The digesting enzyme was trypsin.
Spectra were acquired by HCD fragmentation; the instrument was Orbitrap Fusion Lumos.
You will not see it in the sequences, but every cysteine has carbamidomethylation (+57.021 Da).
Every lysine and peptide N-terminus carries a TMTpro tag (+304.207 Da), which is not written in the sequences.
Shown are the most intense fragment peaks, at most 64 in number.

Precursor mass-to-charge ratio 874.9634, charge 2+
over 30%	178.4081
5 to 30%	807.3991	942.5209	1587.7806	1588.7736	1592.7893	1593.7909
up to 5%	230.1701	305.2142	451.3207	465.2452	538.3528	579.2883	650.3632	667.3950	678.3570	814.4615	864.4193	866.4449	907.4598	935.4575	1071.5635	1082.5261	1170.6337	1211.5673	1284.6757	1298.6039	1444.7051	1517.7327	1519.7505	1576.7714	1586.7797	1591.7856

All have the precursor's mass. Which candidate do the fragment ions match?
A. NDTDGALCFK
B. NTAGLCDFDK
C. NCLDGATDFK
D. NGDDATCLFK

C, peptide NCLDGATDFK. How many b and y ions does each candidate match? 2 for A, 2 for B, 9 for C and 2 for D.

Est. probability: 0.90
Next best: CNLDGATDFK, 0.05
Matched peaks, assuming the first:
305.2142 cleaved tag
451.3207 y1
579.2883 b2
807.3991 b4
814.4615 y4
864.4193 b5
866.4449 precursor-NH3++
907.4598 a6
935.4575 b6
942.5209 y6
1170.6337 y8
1298.6039 b9